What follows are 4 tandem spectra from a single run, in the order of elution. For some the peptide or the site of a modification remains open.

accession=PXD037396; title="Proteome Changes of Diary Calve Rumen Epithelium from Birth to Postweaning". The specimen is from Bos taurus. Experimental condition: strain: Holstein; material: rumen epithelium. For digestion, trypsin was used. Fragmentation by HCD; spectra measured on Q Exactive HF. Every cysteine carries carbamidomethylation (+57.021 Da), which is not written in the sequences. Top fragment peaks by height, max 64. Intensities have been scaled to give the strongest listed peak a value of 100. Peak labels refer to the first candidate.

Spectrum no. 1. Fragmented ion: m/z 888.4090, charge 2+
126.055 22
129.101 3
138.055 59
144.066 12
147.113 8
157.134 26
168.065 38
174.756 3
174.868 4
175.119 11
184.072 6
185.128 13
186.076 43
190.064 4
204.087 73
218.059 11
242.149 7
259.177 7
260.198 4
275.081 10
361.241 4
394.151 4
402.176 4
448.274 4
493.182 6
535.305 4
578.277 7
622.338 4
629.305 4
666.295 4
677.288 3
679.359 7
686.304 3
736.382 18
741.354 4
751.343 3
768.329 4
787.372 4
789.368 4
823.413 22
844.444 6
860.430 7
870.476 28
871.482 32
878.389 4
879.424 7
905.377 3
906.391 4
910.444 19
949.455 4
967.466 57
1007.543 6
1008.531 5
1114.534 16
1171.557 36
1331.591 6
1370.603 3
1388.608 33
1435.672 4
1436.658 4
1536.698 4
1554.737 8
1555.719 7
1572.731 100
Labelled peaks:
* 1572.731 = Y0
* 204.087 = oxonium HexNAc
* 138.055 = oxonium HexNAc fragment
* 967.466 = y11
* 186.076 = oxonium HexNAc-H2O
* 168.065 = oxonium HexNAc-2H2O
* 1171.557 = y13
* 1388.608 = y15
* 157.134 = a2
* 823.413 = y9
* 910.444 = y10
* 736.382 = y8
* 1114.534 = y12
* 185.128 = b2
* 144.066 = oxonium HexNAc fragment
* 218.059 = int. GC
* 275.081 = int. GCG
* 147.113 = y1
* 679.359 = y7
* 242.149 = b3
* 1331.591 = y14
* 448.274 = y4
* 666.295 = y14++
* 622.338 = y6
* 949.455 = y11-H2O
* 190.064 = int. GC-CO
* 535.305 = y5
* 361.241 = y3
* 260.198 = y2
* 402.176 = b4
* 751.343 = y16++
* 1370.603 = y15-H2O
* 129.101 = y1-H2O
Putative peptide: AIGCGFGSSGGSSSTIK with O-linked sugar of composition HexNAc1 (+203.079 Da); the site is not settled (confidence 0.90)

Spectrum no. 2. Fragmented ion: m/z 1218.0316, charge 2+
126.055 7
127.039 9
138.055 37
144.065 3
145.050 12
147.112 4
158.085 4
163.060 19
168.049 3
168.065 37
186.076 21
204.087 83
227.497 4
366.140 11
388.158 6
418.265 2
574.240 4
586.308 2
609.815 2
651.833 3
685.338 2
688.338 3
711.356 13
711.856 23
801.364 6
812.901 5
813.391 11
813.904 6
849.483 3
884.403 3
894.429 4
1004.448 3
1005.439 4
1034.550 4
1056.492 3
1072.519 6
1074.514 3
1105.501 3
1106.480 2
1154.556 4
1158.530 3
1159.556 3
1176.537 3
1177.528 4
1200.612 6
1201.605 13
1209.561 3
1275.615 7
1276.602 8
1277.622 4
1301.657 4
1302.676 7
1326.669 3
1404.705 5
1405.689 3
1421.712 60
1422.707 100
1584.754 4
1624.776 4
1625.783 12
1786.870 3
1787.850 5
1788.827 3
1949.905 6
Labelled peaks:
* 1422.707 = Y1 M+1
* 204.087 = oxonium HexNAc
* 1421.712 = Y1
* 138.055 = oxonium HexNAc fragment
* 168.065 = oxonium HexNAc-2H2O
* 186.076 = oxonium HexNAc-H2O
* 711.356 = Y1++
* 366.140 = oxonium HexHexNAc
* 388.158 = b3
* 1072.519 = b9
* 801.364 = b6
* 812.901 = Y2++
* 1624.776 = Y2
* 147.112 = y1
* 574.240 = b4
* 144.065 = oxonium HexNAc fragment
* 884.403 = b7-H2O
* 609.815 = Y0++
* 418.265 = y4
Putative peptide: SYHWN[Glycan:HexNAc2Hex5]ITAVK (confidence 0.90)
Modified residues: an N-glycan of composition HexNAc2Hex5 on N5
Bonds covered: 4 of 9

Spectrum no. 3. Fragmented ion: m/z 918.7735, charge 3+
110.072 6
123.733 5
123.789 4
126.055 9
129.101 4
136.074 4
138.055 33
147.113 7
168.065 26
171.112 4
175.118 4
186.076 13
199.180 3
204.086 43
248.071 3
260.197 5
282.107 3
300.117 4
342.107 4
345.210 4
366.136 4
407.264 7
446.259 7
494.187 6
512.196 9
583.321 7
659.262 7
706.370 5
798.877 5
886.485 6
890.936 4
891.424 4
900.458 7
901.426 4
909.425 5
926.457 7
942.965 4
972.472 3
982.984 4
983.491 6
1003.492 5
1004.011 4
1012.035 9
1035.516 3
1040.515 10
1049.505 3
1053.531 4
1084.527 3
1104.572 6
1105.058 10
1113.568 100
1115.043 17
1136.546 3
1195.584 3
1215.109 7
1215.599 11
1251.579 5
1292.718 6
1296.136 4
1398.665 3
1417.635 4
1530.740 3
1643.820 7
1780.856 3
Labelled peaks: no ion series assigned
Putative peptide: no reliable match

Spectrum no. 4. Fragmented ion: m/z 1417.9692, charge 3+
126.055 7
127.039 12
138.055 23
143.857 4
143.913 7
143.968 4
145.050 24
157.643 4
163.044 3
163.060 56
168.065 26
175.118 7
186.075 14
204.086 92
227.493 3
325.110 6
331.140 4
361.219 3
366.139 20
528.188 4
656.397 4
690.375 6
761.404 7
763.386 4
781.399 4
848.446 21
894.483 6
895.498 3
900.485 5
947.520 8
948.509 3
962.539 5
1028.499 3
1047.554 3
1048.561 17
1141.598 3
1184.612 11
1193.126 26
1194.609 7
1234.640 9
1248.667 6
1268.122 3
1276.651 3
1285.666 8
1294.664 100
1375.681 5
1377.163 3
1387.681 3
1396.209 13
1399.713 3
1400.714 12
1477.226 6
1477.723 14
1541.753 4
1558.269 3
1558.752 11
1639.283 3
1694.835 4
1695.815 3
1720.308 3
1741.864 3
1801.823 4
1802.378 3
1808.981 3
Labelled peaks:
* 1294.664 = Y1++
* 204.086 = oxonium HexNAc
* 1193.126 = Y0++
* 168.065 = oxonium HexNAc-2H2O
* 138.055 = oxonium HexNAc fragment
* 848.446 = y8
* 366.139 = oxonium HexHexNAc
* 1048.561 = y10
* 186.075 = oxonium HexNAc-H2O
* 1477.723 = Y3++ M+1
* 1396.209 = Y2++
* 947.520 = y9
* 175.118 = y1
* 761.404 = y7
* 1248.667 = y12
* 894.483 = b8
* 1477.226 = Y3++
* 690.375 = y6
* 781.399 = b7
* 763.386 = b7-H2O
* 528.188 = oxonium Hex2HexNAc
* 331.140 = b3
* 361.219 = y3
* 948.509 = b18++
* 1558.269 = Y4++
* 1639.283 = Y5++
Putative peptide: GCLLLSHLN[Glycan:HexNAc2Hex9]ETVTVSASLESVR selected as M+2 (confidence 0.90)
Modified residues: an N-glycan of composition HexNAc2Hex9 on N9
Bonds covered: 12 of 21